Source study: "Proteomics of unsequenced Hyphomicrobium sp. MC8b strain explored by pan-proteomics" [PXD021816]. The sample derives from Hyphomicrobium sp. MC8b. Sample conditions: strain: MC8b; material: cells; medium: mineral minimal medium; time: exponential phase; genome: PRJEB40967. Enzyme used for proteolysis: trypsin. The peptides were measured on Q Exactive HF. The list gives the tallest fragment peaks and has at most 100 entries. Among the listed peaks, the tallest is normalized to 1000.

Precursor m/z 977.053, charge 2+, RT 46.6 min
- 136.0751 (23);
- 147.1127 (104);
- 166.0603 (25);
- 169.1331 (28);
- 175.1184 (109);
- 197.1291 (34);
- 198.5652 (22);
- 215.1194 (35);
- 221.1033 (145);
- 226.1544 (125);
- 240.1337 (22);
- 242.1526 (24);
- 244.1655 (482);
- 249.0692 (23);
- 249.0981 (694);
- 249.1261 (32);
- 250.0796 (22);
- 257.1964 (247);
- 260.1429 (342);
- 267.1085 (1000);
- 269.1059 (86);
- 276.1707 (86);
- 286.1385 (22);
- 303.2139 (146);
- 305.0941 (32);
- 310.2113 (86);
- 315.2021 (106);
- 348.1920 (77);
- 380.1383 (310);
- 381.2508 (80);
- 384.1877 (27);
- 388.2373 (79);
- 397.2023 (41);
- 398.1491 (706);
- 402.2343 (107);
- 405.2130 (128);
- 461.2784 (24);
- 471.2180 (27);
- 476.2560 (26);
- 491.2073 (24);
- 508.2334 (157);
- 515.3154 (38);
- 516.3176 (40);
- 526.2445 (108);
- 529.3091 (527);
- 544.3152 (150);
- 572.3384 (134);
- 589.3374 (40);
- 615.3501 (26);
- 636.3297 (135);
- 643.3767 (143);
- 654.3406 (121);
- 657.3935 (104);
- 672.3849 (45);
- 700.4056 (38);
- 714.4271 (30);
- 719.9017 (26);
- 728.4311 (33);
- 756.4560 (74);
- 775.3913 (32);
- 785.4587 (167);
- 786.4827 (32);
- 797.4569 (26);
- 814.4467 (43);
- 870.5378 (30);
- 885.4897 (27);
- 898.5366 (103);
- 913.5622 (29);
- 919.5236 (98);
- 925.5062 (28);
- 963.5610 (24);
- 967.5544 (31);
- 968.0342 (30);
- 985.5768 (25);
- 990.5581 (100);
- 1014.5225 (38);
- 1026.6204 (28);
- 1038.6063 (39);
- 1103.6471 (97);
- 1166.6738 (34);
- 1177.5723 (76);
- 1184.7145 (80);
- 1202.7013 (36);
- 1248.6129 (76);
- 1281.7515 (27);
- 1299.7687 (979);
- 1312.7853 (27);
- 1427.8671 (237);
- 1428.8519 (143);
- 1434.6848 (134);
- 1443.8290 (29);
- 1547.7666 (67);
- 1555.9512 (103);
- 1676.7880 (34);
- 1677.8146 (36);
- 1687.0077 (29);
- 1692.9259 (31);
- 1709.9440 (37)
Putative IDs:
1) EHMKKPVIAYIAGLSAPK [high]
Modifications: none
Elemental formula: C90H149N23O23S
Share of listed intensity explained: 73%
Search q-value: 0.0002
Peak assignments: {"136.0751": "Imm-Y", "147.1127": "y1+", "169.1331": "PV-CO internal", "197.1291": "PV internal", "226.1544": "y2-H2O+", "244.1655": "y2+", "249.0981": "b2-H2O+", "257.1964": "KK internal", "260.1429": "MK internal", "267.1085": "b2+", "269.1059": "HM internal", "310.2113": "PVI internal", "315.2021": "y3+", "348.1920": "IAY internal", "380.1383": "b3-H2O+", "381.2508": "PVIA internal", "388.2373": "MKK internal", "397.2023": "HMK internal", "398.1491": "b3+", "402.2343": "y4+", "405.2130": "YIAG internal", "461.2784": "IAYI internal", "508.2334": "b4-H2O+", "515.3154": "y5+", "526.2445": "b4+", "544.3152": "PVIAY internal", "572.3384": "y6+", "636.3297": "b5-H2O+", "643.3767": "y7+", "654.3406": "b5+", "657.3935": "PVIAYI internal", "714.4271": "y14++", "719.9017": "b13++", "756.4560": "y8+", "919.5236": "y9+", "968.0342": "precursor-H2O++", "990.5581": "y10+", "1103.6471": "y11+", "1184.7145": "y12-H2O+", "1202.7013": "y12+", "1281.7515": "y13-H2O+", "1299.7687": "y13+", "1427.8671": "y14+", "1555.9512": "y15+", "1687.0077": "y16+", "1692.9259": "b16-NH3+", "1709.9440": "b16+"}